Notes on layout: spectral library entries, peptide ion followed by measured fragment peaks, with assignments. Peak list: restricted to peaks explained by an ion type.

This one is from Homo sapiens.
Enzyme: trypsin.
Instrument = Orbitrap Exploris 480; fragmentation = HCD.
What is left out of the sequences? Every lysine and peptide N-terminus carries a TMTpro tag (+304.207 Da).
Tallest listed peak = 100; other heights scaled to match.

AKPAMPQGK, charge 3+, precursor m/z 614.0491
305.2144	70	intact tag
348.2560	16	a1
367.2308	8	y4^2
376.2515	43	b1
404.7802	19	b2^2
451.3200	29	y1
488.8250	32	b4^2
508.3415	51	y2
554.3451	16	b5^2
601.4006	9	internal KPA
619.3733	11	y3-NH3
636.4012	13	y3
732.4425	9	internal KPAM
733.4525	100	y4
808.5544	21	b2
864.4932	17	y5
935.5298	8	y6
976.6436	17	b4
1032.5835	28	y7
Probability: 99%

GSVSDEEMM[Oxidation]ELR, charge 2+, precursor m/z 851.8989
112.0870	11	immonium R-NH3
158.0928	20	y1-NH3
175.1192	100	y1
288.2034	42	y2
305.2152	38	intact tag
362.2365	12	b1
548.3383	14	b3
631.3242	11	y5-CH4SO
750.3994	22	b5
760.3647	9	y6-CH4SO
819.8972	34	precursor-CH4SO^2
879.4374	10	b6
889.4077	44	y7-CH4SO
1008.4796	23	b7
1139.5221	9	b8
Probability: 90%
Next best: GSVSDEEM[Oxidation]MELR, probability 5%

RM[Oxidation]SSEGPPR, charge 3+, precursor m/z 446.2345
112.0870	10	immonium R-NH3
157.1087	3	y1-H2O
158.0926	15	y1-NH3
175.1191	100	y1
255.1450	2	y2-NH3
272.1713	2	y2
305.2146	3	intact tag
352.1978	2	y3-NH3
424.9041	4	precursor-CH4SO^3
426.2459	6	y4
642.3207	3	y6
729.3521	2	y7
812.3912	3	y8-CH4SO
Probability: 99%

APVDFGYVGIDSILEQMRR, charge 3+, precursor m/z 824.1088
112.0871	7	immonium R-NH3
120.0809	95	immonium F
136.0758	100	immonium Y
158.0929	9	y1-NH3
169.1338	24	internal PV-CO
173.1285	12	internal SI-CO
175.1189	62	y1
197.1285	17	internal PV
201.1231	10	internal SI
305.2144	28	intact tag
312.1555	39	internal PVD
348.2568	14	a1
376.2517	78	b1
516.2439	8	internal PVDFG
516.7841	58	y8^2
572.3729	15	b3
573.2935	8	y4-NH3
574.2988	9	y9^2
590.3161	10	y4
659.3526	11	y11^2
679.3092	15	internal PVDFGY
687.4001	79	b4
702.3342	13	y5-NH3
815.4206	23	y6-NH3
832.4479	12	y6
834.4680	13	b5
883.9556	7	y15-NH3^2
891.4880	61	b6
892.4545	38	y15^2
1015.5345	25	y8-NH3
1026.5583	10	a7
1032.5582	31	y8
1048.0322	27	y18^2
1054.5552	17	b7
1130.5616	15	y9-NH3
1147.5864	15	y9
1300.6747	23	y11-NH3
1317.7075	15	y11
1399.7399	12	y12-NH3
1619.8325	7	y14-NH3
Probability: 99%

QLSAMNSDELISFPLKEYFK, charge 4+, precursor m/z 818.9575
120.0810	64	immonium F
136.0759	58	immonium Y
305.2148	60	intact tag
332.1096	14	internal SDE
433.2732	41	b1
451.3206	100	y1
546.3581	25	b2
598.3900	18	y2
615.3784	12	b3-H2O
633.3898	44	b3
704.4270	97	b4
766.9714	31	y7^2
835.4675	54	b5
884.0223	12	y9^2
890.4943	18	y4
1151.5631	12	b8
1280.6178	16	b9
1281.6171	18	b9+i
Probability: 99%

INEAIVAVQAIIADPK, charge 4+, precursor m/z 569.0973
274.6902	27	y2^2
299.1714	26	internal AVQ
305.2147	14	intact tag
370.2090	13	internal AVQA
418.2988	15	b1
451.3204	46	y1
532.3407	30	b2
548.3716	100	y2
661.3824	61	b3
663.4005	16	y3
732.4216	75	b4
734.4382	12	y4
845.5071	37	b5
Probability: 99%